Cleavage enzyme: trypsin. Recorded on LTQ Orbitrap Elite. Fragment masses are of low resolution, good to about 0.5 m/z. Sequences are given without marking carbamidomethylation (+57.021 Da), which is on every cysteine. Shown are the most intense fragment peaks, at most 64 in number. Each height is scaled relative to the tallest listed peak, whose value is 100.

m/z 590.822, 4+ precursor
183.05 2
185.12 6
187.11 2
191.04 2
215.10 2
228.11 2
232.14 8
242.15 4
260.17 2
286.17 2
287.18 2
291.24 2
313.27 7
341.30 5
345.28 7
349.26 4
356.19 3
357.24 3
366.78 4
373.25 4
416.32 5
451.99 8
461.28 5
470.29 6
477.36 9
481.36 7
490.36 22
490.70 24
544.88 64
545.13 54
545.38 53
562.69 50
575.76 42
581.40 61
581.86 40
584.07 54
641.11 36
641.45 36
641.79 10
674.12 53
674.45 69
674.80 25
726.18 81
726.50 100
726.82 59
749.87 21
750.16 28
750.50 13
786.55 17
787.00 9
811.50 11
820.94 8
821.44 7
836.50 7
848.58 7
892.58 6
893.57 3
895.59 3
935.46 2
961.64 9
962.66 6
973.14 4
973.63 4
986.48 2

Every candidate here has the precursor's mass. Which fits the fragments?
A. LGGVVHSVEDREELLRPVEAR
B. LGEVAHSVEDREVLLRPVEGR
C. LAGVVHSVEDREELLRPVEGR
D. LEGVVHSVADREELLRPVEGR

Option C: LAGVVHSVEDREELLRPVEGR. Compare the matched b and y ions: 8 for A, 6 for B, 15 for C and 10 for D.

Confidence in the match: 0.95
Peak identities: {"726.18": "y19+++ or y12-H2O++", "674.45": "y17+++", "641.11": "y16+++", "750.16": "y20+++", "490.70": "y12+++", "232.14": "y2", "470.29": "y8++", "185.12": "b2", "341.30": "b4", "242.15": "b3", "215.10": "y2-NH3"}